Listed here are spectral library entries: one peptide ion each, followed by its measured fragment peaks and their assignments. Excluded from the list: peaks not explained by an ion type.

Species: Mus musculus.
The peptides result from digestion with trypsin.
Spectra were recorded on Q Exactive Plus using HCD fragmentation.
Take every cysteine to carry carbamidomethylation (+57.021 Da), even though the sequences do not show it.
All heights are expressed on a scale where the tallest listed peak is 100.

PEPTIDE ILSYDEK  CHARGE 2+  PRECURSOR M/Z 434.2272
84.045 (3%) <immonium E-H2O>; 84.081 (9%) <immonium K-NH3>; 86.097 (100%) <immonium L/I>; 102.055 (2%) <immonium E>; 129.102 (12%) <y_1-H2O>
130.086 (4%) <y_1-NH3>; 136.075 (4%) <immonium Y>; 147.112 (9%) <y_1>; 173.128 (1%) <internal LS-CO>; 199.180 (29%) <a_2>
201.123 (2%) <internal LS>; 223.107 (5%) <internal SY-CO>; 227.175 (6%) <b_2>; 245.076 (3%) <internal DE>; 251.102 (3%) <internal SY>
258.144 (11%) <y_2-H2O>; 276.155 (11%) <y_2>; 279.098 (2%) <internal YD>; 366.129 (7%) <internal SYD>; 373.170 (1%) <y_3-H2O>
391.181 (8%) <y_3>; 479.213 (1%) <internal LSYD>; 495.169 (2%) <internal SYDE>; 554.242 (3%) <y_4>; 641.276 (24%) <y_5>
736.355 (2%) <y_6-H2O>; 754.360 (10%) <y_6>
Confidence: 0.99